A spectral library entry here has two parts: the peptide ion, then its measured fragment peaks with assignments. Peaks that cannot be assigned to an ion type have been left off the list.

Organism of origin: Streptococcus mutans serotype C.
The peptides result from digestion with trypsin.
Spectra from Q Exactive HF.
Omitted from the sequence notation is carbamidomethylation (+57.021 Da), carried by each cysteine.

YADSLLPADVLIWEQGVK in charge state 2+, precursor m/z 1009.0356
    201.123 | 7 "int. SL"
    203.066 | 4 "int. DS"
    207.112 | 5 "a2"
    235.106 | 7 "b2"
    284.123 | 13 "int. PAD"
    350.134 | 20 "b3"
    383.189 | 6 "int. PADV"
    387.186 | 5 "int. ADSL"
    419.152 | 7 "b4-H2O"
    431.259 | 6 "y4"
    437.166 | 12 "b4"
    496.276 | 21 "int. PADVL"
    522.254 | 14 "a5"
    532.237 | 5 "b5-H2O"
    550.247 | 8 "b5"
    560.297 | 13 "y5"
    609.360 | 7 "int. PADVLI"
    746.382 | 30 "y6"
    859.457 | 8 "y7"
    972.543 | 5 "y8"
    1071.609 | 7 "y9"
    1186.636 | 5 "y10"
    1354.735 | 100 "y12"
    1467.811 | 13 "y13"
ID confidence: confident, 99%

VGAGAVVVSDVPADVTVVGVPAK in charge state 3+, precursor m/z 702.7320
    147.113 | 11 "y1"
    169.097 | 18 "int. PA"
    171.149 | 3 "int. VV-CO"
    186.088 | 4 "int. GAG"
    187.108 | 4 "int. VS"
    199.144 | 5 "int. VV"
    201.124 | 5 "y2-NH3"
    218.150 | 6 "y2"
    254.150 | 4 "int. GVP"
    256.165 | 5 "int. VVG"
    257.125 | 5 "int. GAGA"
    284.124 | 57 "int. PAD"
    297.190 | 3 "y3-H2O"
    302.136 | 4 "int. VSD"
    315.202 | 100 "y3"
    327.203 | 3 "int. GAVV"
    328.199 | 6 "a5"
    356.192 | 22 "b5"
    383.193 | 14 "int. DVPA"
    401.203 | 11 "int. VVSD"
    414.275 | 4 "y4"
    427.267 | 14 "a6"
    437.252 | 4 "b6-H2O"
    455.260 | 29 "b6"
    471.290 | 24 "y5"
    484.238 | 4 "int. PADVT"
    492.793 | 4 "y10²⁺"
    526.335 | 11 "a7"
    536.319 | 4 "b7-H2O"
    554.330 | 37 "b7"
    570.360 | 32 "y6"
    576.836 | 5 "y12²⁺"
    583.313 | 6 "int. PADVTV"
    653.393 | 18 "b8"
    669.429 | 20 "y7"
    770.478 | 30 "y8"
    837.447 | 5 "b10-H2O"
    855.454 | 28 "b10"
    954.516 | 24 "b11"
    984.577 | 34 "y10"
    1055.611 | 5 "y11"
    1152.668 | 21 "y12"
ID confidence: confident, 99%

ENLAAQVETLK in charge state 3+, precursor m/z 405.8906
    84.045 | 33 "E-H2O immonium"
    84.081 | 35 "K-NH3 immonium"
    86.097 | 100 "L/I immonium"
    101.071 | 10 "Q immonium"
    102.055 | 5 "a1"
    129.102 | 39 "y1-H2O"
    130.086 | 18 "y1-NH3"
    147.113 | 33 "y1"
    157.133 | 21 "int. LA-CO"
    185.128 | 10 "int. LA"
    201.123 | 3 "int. VE-CO"
    229.116 | 3 "int. VE"
    244.093 | 10 "b2"
    260.197 | 13 "y2"
    312.156 | 4 "int. VET-H2O"
    330.164 | 3 "int. VET"
    339.164 | 17 "b3-H2O"
    357.176 | 9 "b3"
    361.244 | 13 "y3"
    410.203 | 8 "b4-H2O"
    428.213 | 4 "b4"
    472.276 | 8 "y4-H2O"
    490.285 | 12 "y4"
    499.249 | 4 "b5"
    589.352 | 12 "y5"
    700.386 | 12 "y6-NH3"
ID confidence: confident, 99%

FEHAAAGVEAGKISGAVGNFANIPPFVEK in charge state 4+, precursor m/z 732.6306
    216.097 | 4 "int. SGA"
    243.109 | 3 "b4²⁺"
    258.145 | 9 "y2-H2O"
    342.182 | 4 "int. PPF"
    375.225 | 3 "y3"
    414.177 | 11 "b3"
    485.213 | 5 "b4"
    556.252 | 8 "b5"
    570.291 | 5 "int. PPFVE"
    619.344 | 16 "y5"
    627.285 | 5 "b6"
    684.309 | 4 "b7"
    698.379 | 4 "y6-H2O"
    716.397 | 100 "y6"
    748.872 | 10 "b16²⁺"
    783.377 | 13 "b8"
    829.472 | 4 "y7"
    883.943 | 14 "b19²⁺"
    912.412 | 13 "b9"
    943.511 | 14 "y8"
    983.456 | 5 "b10"
    984.485 | 4 "b21-NH3²⁺"
    1014.557 | 5 "y9"
ID confidence: confident, 99%

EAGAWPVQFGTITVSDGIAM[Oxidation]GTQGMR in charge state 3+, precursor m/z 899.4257
    201.086 | 7 "b2"
    240.096 | 10 "b3-H2O"
    242.149 | 17 "int. GIA"
    258.107 | 30 "b3"
    260.088 | 10 "int. SDG"
    301.151 | 8 "a4"
    311.134 | 22 "b4-H2O"
    315.144 | 7 "int. GAW"
    325.186 | 58 "int. PVQ"
    329.145 | 42 "b4"
    363.182 | 35 "y3"
    472.254 | 8 "int. PVQF"
    487.231 | 35 "a5"
    491.239 | 19 "y4"
    497.212 | 32 "b5-H2O"
    515.225 | 49 "b5"
    529.276 | 9 "int. PVQFG"
    592.286 | 18 "y5"
    630.325 | 21 "int. PVQFGT"
    649.308 | 83 "y6"
    711.348 | 20 "b7"
    732.342 | 29 "y7-CH4SO"
    796.339 | 45 "y7"
    803.379 | 100 "y8-CH4SO"
    855.910 | 7 "y17²⁺"
    867.379 | 92 "y8"
    973.484 | 45 "y10-CH4SO"
    1037.481 | 31 "y10"
    1126.533 | 9 "b11-H2O"
    1127.541 | 9 "b11-H2O 13C"
    1152.518 | 33 "y11"
    1175.541 | 53 "y12-CH4SO"
    1239.544 | 60 "y12"
    1338.605 | 17 "y13"
    1439.656 | 11 "y14"
ID confidence: probable, 90%

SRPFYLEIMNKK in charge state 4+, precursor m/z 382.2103
    120.081 | 43 "F immonium"
    129.102 | 98 "y1-H2O"
    130.086 | 20 "y1-NH3"
    136.076 | 100 "Y immonium"
    147.113 | 21 "y1"
    227.114 | 32 "b2-NH3"
    244.142 | 13 "b2"
    275.208 | 10 "y2"
    372.225 | 3 "y3-NH3"
    372.708 | 9 "y6-H2O²⁺"
    389.251 | 14 "y3"
    460.266 | 29 "a4"
    488.262 | 44 "b4"
    520.292 | 19 "y4"
    623.330 | 11 "a5"
    633.373 | 21 "y5"
    651.325 | 15 "b5"
    762.411 | 12 "y6"
ID confidence: confident, 99%